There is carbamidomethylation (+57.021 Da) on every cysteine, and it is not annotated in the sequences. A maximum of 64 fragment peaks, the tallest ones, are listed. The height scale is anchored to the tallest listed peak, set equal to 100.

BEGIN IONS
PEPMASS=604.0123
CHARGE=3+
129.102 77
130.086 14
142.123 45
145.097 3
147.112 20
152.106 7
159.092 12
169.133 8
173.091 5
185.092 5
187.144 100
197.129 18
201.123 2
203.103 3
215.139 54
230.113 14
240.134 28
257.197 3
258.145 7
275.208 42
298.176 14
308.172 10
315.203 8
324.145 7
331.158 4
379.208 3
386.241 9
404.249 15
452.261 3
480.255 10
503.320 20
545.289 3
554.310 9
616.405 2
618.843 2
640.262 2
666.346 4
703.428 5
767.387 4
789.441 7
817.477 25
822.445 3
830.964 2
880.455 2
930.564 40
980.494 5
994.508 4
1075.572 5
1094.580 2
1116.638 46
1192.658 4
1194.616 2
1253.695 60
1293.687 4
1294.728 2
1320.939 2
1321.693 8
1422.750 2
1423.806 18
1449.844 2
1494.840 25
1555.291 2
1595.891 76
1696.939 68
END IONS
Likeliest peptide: ITTAGIHWLNSIVEKK 99%
Chemical formula: C83H136N22O23
Mass error: +0.1 ppm
Matched intensity: 86%
Organism: Nitrososphaera viennensis
Observed mass: 1809.015 Da
Fragment ions:
- 129.102: y1-H2O
- 130.086: y1-NH3
- 145.097: TA-CO internal
- 147.112: y1
- 159.092: immonium W
- 173.091: TA internal
- 185.092: TT-H2O internal
- 187.144: a2
- 197.129: b2-H2O
- 201.123: SI internal
- 203.103: TT internal
- 215.139: b2
- 230.113: TAG internal
- 240.134: EK-H2O internal
- 257.197: y2-H2O
- 258.145: EK internal
- 275.208: y2
- 298.176: b3-H2O
- 308.172: GIH internal
- 324.145: HW internal
- 331.158: TTAG internal
- 379.208: AGIH internal
- 386.241: y3-H2O
- 404.249: y3
- 503.320: y4
- 545.289: b10-H2O++
- 616.405: y5
- 618.843: y10-NH3++
- 703.428: y6
- 789.441: y14-H2O++
- 817.477: y7
- 880.455: b8
- 930.564: y8
- 1116.638: y9
- 1194.616: b11
- 1253.695: y10
- 1423.806: y12
- 1494.840: y13
- 1595.891: y14
- 1696.939: y15

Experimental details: This one is from Nitrososphaera viennensis EN76. The sample: strain: EN76; material: cells; treatment: copper limitation (TETA chelator); time: 13 days; extract: TRIzol protein extract. Protein digestion was performed with trypsin. The spectra were recorded on Q Exactive Plus. The peak lists were processed by MaxQuant, which moves fragments of known charge to their 1+ m/z.